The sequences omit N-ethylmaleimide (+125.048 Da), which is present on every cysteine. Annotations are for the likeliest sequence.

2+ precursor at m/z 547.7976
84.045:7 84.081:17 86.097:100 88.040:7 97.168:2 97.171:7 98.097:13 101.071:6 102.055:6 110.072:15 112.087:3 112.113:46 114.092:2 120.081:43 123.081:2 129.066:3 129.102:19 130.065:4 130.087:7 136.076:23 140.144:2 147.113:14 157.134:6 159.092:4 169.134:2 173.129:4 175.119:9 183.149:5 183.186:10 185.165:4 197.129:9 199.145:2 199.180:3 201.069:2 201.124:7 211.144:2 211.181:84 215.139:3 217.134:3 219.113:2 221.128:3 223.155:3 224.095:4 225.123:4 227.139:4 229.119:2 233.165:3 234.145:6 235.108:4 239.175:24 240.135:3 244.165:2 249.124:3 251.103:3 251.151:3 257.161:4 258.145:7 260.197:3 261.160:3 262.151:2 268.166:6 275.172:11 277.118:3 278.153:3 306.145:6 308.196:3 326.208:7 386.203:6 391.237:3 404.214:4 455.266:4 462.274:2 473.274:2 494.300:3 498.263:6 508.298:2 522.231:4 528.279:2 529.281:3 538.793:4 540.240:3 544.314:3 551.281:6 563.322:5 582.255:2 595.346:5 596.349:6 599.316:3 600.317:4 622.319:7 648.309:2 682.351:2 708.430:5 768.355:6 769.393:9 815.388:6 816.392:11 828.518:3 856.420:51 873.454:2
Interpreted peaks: 84.045 -> E-H2O immonium, 84.081 -> K-NH3 immonium, 86.097 -> L/I immonium, 98.097 -> a(1), 101.071 -> Q immonium, 102.055 -> E immonium, 120.081 -> F immonium, 129.102 -> y(1)-H2O, 130.087 -> y(1)-NH3, 147.113 -> y(1), 173.129 -> int. LS-CO, 201.124 -> int. LS, 211.181 -> a(2), 219.113 -> int. FA, 235.108 -> int. SF, 239.175 -> b(2), 249.124 -> int. FE-CO, 257.161 -> y(2)-H2O, 258.145 -> y(2)-NH3, 275.172 -> y(2), 277.118 -> int. FE, 306.145 -> int. SFA, 308.196 -> b(3)-H2O, 326.208 -> b(3), 386.203 -> y(3)-H2O, 404.214 -> y(3), 455.266 -> b(4)-H2O, 473.274 -> b(4), 538.793 -> p-H2O++, 544.314 -> b(5), 551.281 -> y(4), 622.319 -> y(5), 769.393 -> y(6), 856.420 -> y(7)
Proposed sequence: (+26.02)-VLSFAFEQK (fairly high)
Modifications: an acetaldehyde adduct on the N-terminus
Mass error: -0.1 ppm
Share of listed intensity explained: 60%
Residues the ladder does not order: V1-L2

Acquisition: Taxon: Drosophila melanogaster. Sample conditions: strain: S2R+; material: cells; genotype: control knockdown (lacZ dsRNA). enzyme=trypsin. The instrument in this experiment was Q Exactive Plus; ions were fragmented by HCD.